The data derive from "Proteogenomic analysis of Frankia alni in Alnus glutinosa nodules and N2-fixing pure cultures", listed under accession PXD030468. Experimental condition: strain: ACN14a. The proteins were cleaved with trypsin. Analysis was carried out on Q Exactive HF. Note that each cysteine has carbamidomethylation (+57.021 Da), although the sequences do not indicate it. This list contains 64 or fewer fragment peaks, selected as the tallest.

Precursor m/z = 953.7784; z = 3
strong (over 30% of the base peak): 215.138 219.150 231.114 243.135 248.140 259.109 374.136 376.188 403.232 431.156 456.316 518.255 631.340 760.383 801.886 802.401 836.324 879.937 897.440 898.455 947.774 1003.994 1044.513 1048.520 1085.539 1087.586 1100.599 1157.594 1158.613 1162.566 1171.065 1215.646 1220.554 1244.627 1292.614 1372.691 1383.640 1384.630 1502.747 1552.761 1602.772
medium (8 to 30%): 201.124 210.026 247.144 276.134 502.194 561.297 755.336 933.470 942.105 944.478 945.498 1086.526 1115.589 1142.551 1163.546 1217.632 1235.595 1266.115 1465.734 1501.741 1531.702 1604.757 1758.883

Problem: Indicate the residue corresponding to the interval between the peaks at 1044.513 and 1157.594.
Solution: The distance between the peaks is 113.081, which fits the residue mass of leucine or isoleucine (L/I), 113.084.

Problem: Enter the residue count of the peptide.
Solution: 25 residues.

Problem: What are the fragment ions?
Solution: 403.232 = y3 +IDR; 518.255 = y4 +D; 631.340 = y5 +I; 760.383 = y6 +E; 897.440 = y7 +H; 1044.513 = y8 +F; 1157.594 = y9 +I; 1244.627 = y10 +S; 1372.691 = y11 +Q; 1501.741 = y12 +E; 1602.772 = y13 +T; 801.886 = y13^2; 1758.883 = y15 +GV; 879.937 = y15^2; 1003.994 = y17^2 +TF; 1085.539 = y18^2 +Y; 1142.551 = y19^2 +N; 1171.065 = y20^2 +G; 1292.614 = y23^2 +DGA; 276.134 = b2 +QF; 944.478 = y16-18^2; 1162.566 = y20-17^2; 259.109 = b2-17; 374.136 = b3-17; 431.156 = b4-17; 502.194 = b5-17; 836.324 = b8-17; 1220.554 = b22-17^2; 248.140 = a2; 947.774 = precursor-18^3; 201.124 = int VT; 215.138 = int EI-28; 243.135 = int EI; 1502.747 = y12 isotope

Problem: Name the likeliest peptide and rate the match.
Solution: QFDGAGNYTFGVTEQSIFHEIDIDR (0.99)

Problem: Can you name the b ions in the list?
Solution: b2.